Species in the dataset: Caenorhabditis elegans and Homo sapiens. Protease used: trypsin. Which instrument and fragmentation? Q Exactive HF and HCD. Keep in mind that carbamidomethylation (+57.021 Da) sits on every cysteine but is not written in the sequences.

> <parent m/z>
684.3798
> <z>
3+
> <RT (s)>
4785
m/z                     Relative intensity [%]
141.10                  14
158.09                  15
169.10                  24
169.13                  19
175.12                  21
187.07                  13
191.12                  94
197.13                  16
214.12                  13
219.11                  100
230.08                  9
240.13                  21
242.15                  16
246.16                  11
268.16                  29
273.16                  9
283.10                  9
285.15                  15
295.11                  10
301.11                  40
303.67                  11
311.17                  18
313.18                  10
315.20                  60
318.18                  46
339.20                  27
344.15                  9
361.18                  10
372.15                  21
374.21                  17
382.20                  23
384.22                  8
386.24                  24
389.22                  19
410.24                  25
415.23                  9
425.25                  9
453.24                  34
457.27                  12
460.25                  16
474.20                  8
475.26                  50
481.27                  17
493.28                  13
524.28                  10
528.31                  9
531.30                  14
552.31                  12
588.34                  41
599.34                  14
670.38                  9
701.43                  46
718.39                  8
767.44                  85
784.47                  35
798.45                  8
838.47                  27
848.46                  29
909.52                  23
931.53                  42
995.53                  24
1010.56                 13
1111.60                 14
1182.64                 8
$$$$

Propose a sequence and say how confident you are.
{"AFVAAAPVAAATTAAPAAAAAPAK": "very strong"}

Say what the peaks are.
y3 +PAK (315.20), y4 +A (386.24), y5 +A (457.27), y6 +A (528.31), y7 +A (599.34), y8 +A (670.38), y9 +P (767.44), y9²⁺ (384.22), y10 +A (838.47), y11 +A (909.52), y12 +T (1010.56), y13 +T (1111.60), y14 +A (1182.64), b2 +AF (219.11), b3 +V (318.18), b4 +A (389.22), b5 +A (460.25), b6 +A (531.30), b9 +PVA (798.45), a2 (191.12), int AP-CO (141.10), int AP (169.10), int PV-CO (169.13), int PV (197.13), int AAA (214.12), int AAP (240.13), int VAA (242.15), int APV (268.16), int AAAA (285.15), int AAAP (311.17), int VAAA (313.18), int AAPV (339.20), int PVAAA (410.24), int PAAAAA (453.24)

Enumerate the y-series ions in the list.
y3, y4, y5, y6, y7, y8, y9, y10, y11, y12, y13 and y14.

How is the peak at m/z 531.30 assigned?
The peak at m/z 531.30 is assigned to b6, which represents the first 6 residues (AFVAAA), charge 1+.

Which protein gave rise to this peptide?
Large ribosomal subunit protein uL10 (RPLP0, P05388, Homo sapiens), residues 274 to 297.

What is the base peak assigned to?
You are looking at b2 at m/z 219.11, which corresponds to the first 2 residues (AF), charge 1+.